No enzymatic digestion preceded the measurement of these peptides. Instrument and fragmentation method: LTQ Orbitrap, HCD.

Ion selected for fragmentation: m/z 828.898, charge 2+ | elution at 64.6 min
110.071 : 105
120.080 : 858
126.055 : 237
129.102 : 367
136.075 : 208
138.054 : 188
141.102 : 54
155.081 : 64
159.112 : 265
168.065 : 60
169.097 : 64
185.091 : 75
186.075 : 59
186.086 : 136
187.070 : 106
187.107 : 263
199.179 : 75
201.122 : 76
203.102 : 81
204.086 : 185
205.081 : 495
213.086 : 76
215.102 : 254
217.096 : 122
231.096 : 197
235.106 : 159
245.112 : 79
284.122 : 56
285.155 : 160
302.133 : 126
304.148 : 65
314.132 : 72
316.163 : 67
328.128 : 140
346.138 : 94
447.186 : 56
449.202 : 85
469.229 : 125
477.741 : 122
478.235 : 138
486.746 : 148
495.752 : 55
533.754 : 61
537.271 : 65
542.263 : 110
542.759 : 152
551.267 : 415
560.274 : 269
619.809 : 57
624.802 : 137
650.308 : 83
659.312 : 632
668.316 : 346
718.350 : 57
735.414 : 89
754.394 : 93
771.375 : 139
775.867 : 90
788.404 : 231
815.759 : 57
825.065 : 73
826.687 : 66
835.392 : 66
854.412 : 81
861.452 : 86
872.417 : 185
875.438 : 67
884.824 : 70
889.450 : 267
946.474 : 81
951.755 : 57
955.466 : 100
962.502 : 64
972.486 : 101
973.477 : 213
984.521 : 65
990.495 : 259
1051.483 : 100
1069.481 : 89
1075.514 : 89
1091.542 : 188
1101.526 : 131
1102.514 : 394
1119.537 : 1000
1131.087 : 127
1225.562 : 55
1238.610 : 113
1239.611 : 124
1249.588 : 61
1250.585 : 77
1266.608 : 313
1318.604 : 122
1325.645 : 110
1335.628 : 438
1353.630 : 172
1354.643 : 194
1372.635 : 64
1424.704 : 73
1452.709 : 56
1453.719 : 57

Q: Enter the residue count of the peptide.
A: The peptide has 15 residues.

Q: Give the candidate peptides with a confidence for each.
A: QGVFREATTEFSVDA, almost certain, 99%

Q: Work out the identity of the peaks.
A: 120.08 = imm. F; 159.11 = SV-CO internal; 169.10 = SV-H2O internal; 185.09 = TT-H2O internal; 186.09 = b2; 187.07 = y2-H2O; 187.11 = SV internal; 203.10 = TT internal; 205.08 = y2; 213.09 = TE-H2O internal; 215.10 = VD internal; 217.10 = FS-H2O internal; 231.10 = TE internal; 235.11 = FS internal; 284.12 = EAT-H2O internal; 285.16 = b3; 302.13 = EAT internal; 304.15 = y3; 449.20 = FSVD internal; 486.75 = b9-H2O(2+); 495.75 = b9(2+); 551.27 = b10-H2O(2+); 560.27 = b10(2+); 624.80 = b11-H2O(2+); 668.32 = b12-H2O(2+); 718.35 = b13-NH3(2+); 771.38 = b7-NH3; 788.40 = b7; 861.45 = a8; 872.42 = b8-NH3; 889.45 = b8; 962.50 = a9; 972.49 = b9-H2O; 973.48 = b9-NH3; 990.50 = b9; 1091.54 = a10; 1101.53 = b10-H2O; 1102.51 = b10-NH3; 1119.54 = b10; 1225.56 = y11; 1238.61 = a11; 1239.61 = a11+i; 1249.59 = b11-NH3; 1250.59 = b11-NH3+i; 1266.61 = b11; 1325.65 = a12; 1335.63 = b12-H2O; 1353.63 = b12; 1354.64 = b12+i; 1372.64 = y12; 1424.70 = a13; 1452.71 = b13; 1453.72 = b13+i

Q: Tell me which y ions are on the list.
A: y2, y3, y11 and y12.